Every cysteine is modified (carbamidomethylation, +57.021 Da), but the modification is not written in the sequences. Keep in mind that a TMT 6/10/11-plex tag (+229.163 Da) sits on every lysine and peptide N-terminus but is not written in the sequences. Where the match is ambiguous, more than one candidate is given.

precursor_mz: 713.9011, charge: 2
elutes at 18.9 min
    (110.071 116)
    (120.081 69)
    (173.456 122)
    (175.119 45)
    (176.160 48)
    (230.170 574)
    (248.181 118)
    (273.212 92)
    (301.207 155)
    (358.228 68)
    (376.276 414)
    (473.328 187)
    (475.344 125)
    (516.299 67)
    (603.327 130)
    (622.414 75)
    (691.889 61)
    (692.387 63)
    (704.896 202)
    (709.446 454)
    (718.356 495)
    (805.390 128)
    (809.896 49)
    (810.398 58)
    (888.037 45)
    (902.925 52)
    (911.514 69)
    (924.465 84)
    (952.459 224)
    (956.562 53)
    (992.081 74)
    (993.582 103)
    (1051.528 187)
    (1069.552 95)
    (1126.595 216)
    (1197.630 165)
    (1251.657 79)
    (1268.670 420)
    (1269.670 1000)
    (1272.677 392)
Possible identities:
1) AGGTSDSFVK: very strong, 99%
Intensity explained: 53%
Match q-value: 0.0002
Protein: Synaptotagmin-like protein 4 (SYTL4, Q96C24)
Taxon: Homo sapiens
Measured neutral mass: 1425.788 Da
Annotated peaks: 376.276 y1 +K | 475.344 y2 +V | 622.414 y3 +F | 709.446 y4 +S | 911.514 y6 +SD | 1126.595 y9 +GGT | 301.207 b1 +A | 358.228 b2 +G | 516.299 b4 +GT | 603.327 b5 +S | 718.356 b6 +D | 805.390 b7 +S | 952.459 b8 +F | 1051.528 b9 +V | 273.212 a1 | 924.465 a8 | 704.896 parent-H2O++ | 120.081 imm. F | 230.170 whole tag

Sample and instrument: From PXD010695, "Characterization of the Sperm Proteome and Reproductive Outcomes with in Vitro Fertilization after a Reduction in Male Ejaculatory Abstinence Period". The sample comes from Homo sapiens. The digesting enzyme was trypsin. MS2 spectra: HCD, acquired on Orbitrap Fusion.